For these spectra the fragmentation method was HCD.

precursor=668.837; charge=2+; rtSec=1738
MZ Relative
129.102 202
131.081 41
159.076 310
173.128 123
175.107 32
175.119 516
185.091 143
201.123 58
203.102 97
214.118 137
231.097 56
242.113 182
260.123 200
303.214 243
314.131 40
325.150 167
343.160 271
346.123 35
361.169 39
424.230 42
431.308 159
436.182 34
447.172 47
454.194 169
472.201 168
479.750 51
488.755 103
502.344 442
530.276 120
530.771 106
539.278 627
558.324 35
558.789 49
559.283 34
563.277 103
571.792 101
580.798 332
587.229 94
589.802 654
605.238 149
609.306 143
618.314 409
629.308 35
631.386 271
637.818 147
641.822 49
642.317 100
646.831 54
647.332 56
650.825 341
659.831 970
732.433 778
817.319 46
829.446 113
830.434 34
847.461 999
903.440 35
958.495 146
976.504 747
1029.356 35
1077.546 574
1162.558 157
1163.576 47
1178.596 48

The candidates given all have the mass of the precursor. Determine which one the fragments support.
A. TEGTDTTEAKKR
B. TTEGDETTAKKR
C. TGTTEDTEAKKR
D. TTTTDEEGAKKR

The peptide is TGTTEDTEAKKR (C). Count of matched b and y ions: 10 for A, 7 for B, 20 for C and 7 for D.

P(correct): 0.99
Labelled peaks: 131.081 (a2), 159.076 (b2), 175.107 (int TT-CO), 175.119 (y1), 185.091 (int TT-H2O), 203.102 (int TT), 231.097 (int TE), 242.113 (b3-H2O), 260.123 (b3), 303.214 (y2), 343.160 (b4-H2O), 346.123 (int TED), 361.169 (b4), 424.230 (y7++), 431.308 (y3), 447.172 (int TTED), 472.201 (b5-H2O), 479.750 (y8-H2O++), 488.755 (y8++), 502.344 (y4), 530.276 (y9-H2O++), 530.771 (y9-NH3++), 539.278 (y9++), 580.798 (y10-H2O++), 587.229 (b6-H2O), 589.802 (y10++), 605.238 (b6), 609.306 (y11-H2O++), 618.314 (y11++), 631.386 (y5), 659.831 (prec-H2O++), 732.433 (y6), 817.319 (b8-H2O), 829.446 (y7-H2O), 830.434 (y7-NH3), 847.461 (y7), 958.495 (y8-H2O), 976.504 (y8), 1077.546 (y9), 1162.558 (b11), 1178.596 (y10)